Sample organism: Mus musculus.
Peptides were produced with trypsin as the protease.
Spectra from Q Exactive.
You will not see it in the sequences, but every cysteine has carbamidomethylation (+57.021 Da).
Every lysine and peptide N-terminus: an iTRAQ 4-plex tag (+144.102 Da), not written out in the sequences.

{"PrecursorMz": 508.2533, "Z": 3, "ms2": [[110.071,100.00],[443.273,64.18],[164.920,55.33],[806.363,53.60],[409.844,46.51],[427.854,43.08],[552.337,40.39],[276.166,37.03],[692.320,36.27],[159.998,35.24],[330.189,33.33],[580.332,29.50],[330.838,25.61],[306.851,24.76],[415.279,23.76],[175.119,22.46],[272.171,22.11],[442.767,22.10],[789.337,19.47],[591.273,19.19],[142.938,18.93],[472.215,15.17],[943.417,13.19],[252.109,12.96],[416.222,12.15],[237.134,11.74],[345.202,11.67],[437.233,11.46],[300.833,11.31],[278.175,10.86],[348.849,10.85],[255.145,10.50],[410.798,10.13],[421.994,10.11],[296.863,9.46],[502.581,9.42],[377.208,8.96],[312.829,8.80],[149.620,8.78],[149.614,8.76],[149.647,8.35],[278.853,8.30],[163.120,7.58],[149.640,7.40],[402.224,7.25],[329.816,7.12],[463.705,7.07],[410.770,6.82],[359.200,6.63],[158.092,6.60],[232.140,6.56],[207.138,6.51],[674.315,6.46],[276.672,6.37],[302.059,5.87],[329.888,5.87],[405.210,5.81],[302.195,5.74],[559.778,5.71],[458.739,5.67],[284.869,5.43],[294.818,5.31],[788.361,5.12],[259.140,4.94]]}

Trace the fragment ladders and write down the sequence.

Converting the precursor at m/z 508.2533 (3+) to neutral mass gives 1521.738 Da.

The y series goes from the C-terminus, and its starting value is water plus a proton (19.018):
y1 175.119: +156.101 = R
y2 276.166: +101.047 = T
y3 405.210: +129.044 = E
y 591.273: +186.063 = a gap that fits W, or A + D, or E + G (order open)
y 692.320: +101.047 = T
y 806.363: +114.043 = N
y 943.417: +137.054 = H
From the end of the y ladder to the whole peptide (MH+): 579.33 = residues not identified by this step

b-ion ladder, read starting at the N-terminus, from a single proton (1.007):
b2 330.189: +329.182 = a gap that fits A + N, or G + Q, after taking off the terminal +144.10 (order open)
b3 443.273: +113.084 = L/I
b4 580.332: +137.059 = H

Reading, N- to C-terminus: (329.182 Da)LHHNT(186.063 Da)ETR (unresolved stretches are given as masses). L stands for leucine or isoleucine, which have the same mass.

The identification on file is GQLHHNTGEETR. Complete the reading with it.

329.182 = (+144.10)-GQ (calculated 329.182)
186.063 = GE (calculated 186.064)
Total: 1521.741 Da calculated, 1521.738 Da from the precursor.

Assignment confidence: 99%
Ion assignments: y1 (175.12), y2 (276.17), y3 (405.21), y5 (591.27), y6 (692.32), y7 (806.36), y8 (943.42), y8++ (472.22), b2 (330.19), b3 (443.27), b4 (580.33), b5++ (359.20), b6++ (416.22), b9++ (559.78), y1-NH3 (158.09), y2-NH3 (259.14), y6-H2O (674.32), y7-NH3 (789.34), y8-NH3++ (463.71), a2 (302.20), a3 (415.28), a4 (552.34), parent-NH3+++ (502.58), int(HN) (252.11), Imm-H (110.07)